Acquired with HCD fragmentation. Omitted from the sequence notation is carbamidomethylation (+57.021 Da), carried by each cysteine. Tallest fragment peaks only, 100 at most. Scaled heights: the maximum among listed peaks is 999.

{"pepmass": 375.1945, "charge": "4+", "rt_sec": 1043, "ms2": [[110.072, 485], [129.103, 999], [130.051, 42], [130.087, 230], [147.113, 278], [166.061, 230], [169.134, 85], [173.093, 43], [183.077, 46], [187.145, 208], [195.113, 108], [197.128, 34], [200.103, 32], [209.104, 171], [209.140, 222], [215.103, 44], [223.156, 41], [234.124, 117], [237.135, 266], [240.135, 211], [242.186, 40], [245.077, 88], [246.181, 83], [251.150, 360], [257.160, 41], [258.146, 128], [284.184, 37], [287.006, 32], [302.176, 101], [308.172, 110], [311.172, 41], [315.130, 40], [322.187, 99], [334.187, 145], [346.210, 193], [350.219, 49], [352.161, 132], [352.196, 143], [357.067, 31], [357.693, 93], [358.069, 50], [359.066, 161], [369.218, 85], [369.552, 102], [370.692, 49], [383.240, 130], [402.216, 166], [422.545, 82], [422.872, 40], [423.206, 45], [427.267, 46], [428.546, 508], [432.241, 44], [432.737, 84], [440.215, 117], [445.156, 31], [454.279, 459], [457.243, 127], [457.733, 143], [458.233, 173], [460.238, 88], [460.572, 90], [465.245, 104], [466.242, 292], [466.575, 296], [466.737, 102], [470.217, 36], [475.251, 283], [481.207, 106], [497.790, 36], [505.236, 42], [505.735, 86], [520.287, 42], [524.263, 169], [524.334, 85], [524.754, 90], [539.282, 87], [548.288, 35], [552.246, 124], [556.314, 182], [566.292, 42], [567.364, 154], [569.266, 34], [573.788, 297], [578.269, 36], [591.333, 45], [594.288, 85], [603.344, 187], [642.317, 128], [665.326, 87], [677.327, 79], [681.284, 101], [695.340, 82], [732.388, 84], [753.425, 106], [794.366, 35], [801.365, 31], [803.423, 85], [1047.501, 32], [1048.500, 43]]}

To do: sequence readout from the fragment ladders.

The neutral mass is 1496.749 Da for the 4+ precursor at m/z 375.1945.

Here is the y series, read from the C-terminus and starting from water plus a proton (19.018):
y1 147.113: +128.095 = K
y3 346.210: +199.097 = possibly A + Q (order not shown)
y4 475.251: +129.041 = E
y5 603.344: +128.093 = K
y6 732.388: +129.044 = E
y7 803.423: +71.035 = A
y9 1047.501: +244.078 = possibly D + E, or M(+15.99) + P (order not shown)
Subtracting the last y ion from MH+: 450.26 = an unresolved gap

In the b series, reading runs from the N-terminus and begins at a proton (1.007):
b 352.196: +351.189 = an unresolved gap
b 566.292: +214.096 = possibly D + V (order not shown)
b 695.340: +129.048 = E

b 352.196 plus y 1047.501 differs from the neutral mass plus two protons by 99.07 = V
b 566.292 plus y 1047.501 differs from the neutral mass plus two protons by 115.03 = D

So far the sequence reads <gap 351.189>VDEAEKE<gap 199.097>K, with masses in place of the unread parts.

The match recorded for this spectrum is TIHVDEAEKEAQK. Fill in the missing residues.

351.189: TIH, 351.191 by calculation
199.097: AQ, 199.096 by calculation
Its calculated mass is 1496.747 Da, and the precursor gives 1496.749.

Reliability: confident, 99%
Labelled peaks:
| m/z | ion |
|---|---|
| 110.072 | immonium H |
| 129.103 | y(1)-H2O |
| 130.087 | y(1)-NH3 |
| 147.113 | y(1) |
| 187.145 | a(2) |
| 197.128 | b(2)-H2O |
| 257.160 | y(2)-H2O |
| 258.146 | y(2)-NH3 |
| 302.176 | y(5)²⁺ |
| 334.187 | b(3)-H2O |
| 346.210 | y(3) |
| 350.219 | int. IHV |
| 352.161 | int. HVD |
| 352.196 | b(3) |
| 357.693 | y(6)-H2O²⁺ |
| 370.692 | precursor-H2O⁴⁺ |
| 402.216 | y(7)²⁺ |
| 428.546 | y(11)³⁺ |
| 445.156 | int. DEAE |
| 457.243 | y(4)-H2O |
| 457.733 | y(8)-H2O²⁺ |
| 458.233 | y(4)-NH3 |
| 465.245 | int. IHVD |
| 466.242 | y(12)³⁺ |
| 466.575 | y(12)³⁺+i |
| 466.737 | y(8)²⁺ |
| 475.251 | y(4) |
| 481.207 | int. HVDE |
| 548.288 | b(5)-H2O |
| 566.292 | b(5) |
| 573.788 | y(10)²⁺ |
| 603.344 | y(5) |
| 642.317 | y(11)²⁺ |
| 677.327 | b(6)-H2O |
| 695.340 | b(6) |
| 732.388 | y(6) |
| 803.423 | y(7) |
| 1047.501 | y(9) |